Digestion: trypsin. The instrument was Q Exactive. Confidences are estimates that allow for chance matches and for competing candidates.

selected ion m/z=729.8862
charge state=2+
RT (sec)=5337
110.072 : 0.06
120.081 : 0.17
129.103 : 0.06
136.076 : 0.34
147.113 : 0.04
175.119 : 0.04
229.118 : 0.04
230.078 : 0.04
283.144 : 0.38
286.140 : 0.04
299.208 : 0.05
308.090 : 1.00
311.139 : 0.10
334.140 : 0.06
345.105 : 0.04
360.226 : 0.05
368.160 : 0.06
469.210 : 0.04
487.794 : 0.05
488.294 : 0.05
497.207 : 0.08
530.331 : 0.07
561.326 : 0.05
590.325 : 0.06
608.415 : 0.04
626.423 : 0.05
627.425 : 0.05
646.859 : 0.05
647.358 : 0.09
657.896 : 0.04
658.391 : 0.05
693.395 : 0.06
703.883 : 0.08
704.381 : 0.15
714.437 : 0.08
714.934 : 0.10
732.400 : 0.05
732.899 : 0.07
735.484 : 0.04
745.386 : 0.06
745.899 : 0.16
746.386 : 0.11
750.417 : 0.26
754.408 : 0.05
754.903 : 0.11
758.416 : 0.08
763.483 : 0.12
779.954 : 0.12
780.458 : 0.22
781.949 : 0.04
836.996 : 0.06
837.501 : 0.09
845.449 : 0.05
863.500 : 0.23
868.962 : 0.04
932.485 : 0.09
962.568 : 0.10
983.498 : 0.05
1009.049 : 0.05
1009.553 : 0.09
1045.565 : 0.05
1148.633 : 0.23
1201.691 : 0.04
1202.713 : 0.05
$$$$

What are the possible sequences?
YFGEVLGYGLNVK
How sure: almost certain

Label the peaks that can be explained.
  120.081 immonium F
  129.103 y1-H2O
  136.076 immonium Y
  147.113 y1
  283.144 a2
  286.140 int. GEV
  311.139 b2
  334.140 int. FGE
  360.226 y3
  368.160 b3
  469.210 a4
  497.207 b4
  530.331 y5
  693.395 y6
  750.417 y7
  863.500 y8
  962.568 y9
  1148.633 y11

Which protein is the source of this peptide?
Putative vitellogenin-2 (A0A4D5RG15, Ixodes scapularis), residues 982 to 994; number of other genes with the same peptide: 1.